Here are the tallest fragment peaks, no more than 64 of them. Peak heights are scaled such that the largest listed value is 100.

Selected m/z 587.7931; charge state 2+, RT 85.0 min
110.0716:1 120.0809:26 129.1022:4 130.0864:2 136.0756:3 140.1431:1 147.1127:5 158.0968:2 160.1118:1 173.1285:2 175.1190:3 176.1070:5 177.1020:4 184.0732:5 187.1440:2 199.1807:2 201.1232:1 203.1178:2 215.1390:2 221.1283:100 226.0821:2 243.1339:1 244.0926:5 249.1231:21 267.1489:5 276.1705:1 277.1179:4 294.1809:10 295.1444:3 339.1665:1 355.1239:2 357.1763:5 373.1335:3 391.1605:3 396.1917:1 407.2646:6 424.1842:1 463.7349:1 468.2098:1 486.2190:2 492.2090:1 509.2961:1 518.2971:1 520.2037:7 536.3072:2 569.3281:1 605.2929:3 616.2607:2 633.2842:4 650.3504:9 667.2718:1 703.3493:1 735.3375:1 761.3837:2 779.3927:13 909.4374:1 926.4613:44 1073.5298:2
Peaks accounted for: y(1) +K 147.1127, y(2) +F 294.1809, y(3) +L 407.2646, y(4) +E 536.3072, y(5) +N 650.3504, y(6) +E 779.3927, y(7) +F 926.4613, y(7)++ 463.7349, y(8) +F 1073.5298, b(2) +TF 249.1231, b(3) +F 396.1917, y(1)-H2O 129.1022, y(1)-NH3 130.0864, y(2)-H2O 276.1705, y(4)-H2O 518.2971, y(6)-H2O 761.3837, y(7)-NH3 909.4374, a(2) 221.1283, int(EL-CO) 215.1390, int(EN-H2O) 226.0821, int(EL) 243.1339, int(EN) 244.0926, int(FF-CO) 267.1489, int(FE) 277.1179, int(FF) 295.1444, int(NEL-H2O) 339.1665, int(ENE-H2O) 355.1239, int(NEL) 357.1763, int(ENE) 373.1335, int(FEN) 391.1605, int(FFE) 424.1842, int(ENEL) 486.2190, int(FENE) 520.2037, F immonium 120.0809
What it could be:
1. TFFENELFK, very high, 99%
Modified residues: none
Theoretical neutral mass: 1173.5706 Da
Mass error: +0.9 ppm
Matched intensity: 85%
Source protein: Chromatin remodeling complex RSC, subunit RSC1/Polybromo and related proteins (A0A0F7SRF8)
Protein positions: 509-517
Species: Phaffia rhodozyma
Observed mass: 1173.572 Da
Residues whose order the peaks leave open: none

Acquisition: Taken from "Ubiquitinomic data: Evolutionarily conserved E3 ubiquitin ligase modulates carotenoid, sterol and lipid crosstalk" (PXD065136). Origin (species): Phaffia rhodozyma. Sample conditions: strain: CBS 6938; material: cells; time: 12 h culture; extract: K-ε-GG ubiquitin remnant peptide enrichment. Proteolysis was carried out with trypsin. Instrument = Q Exactive HF-X; fragmentation = HCD.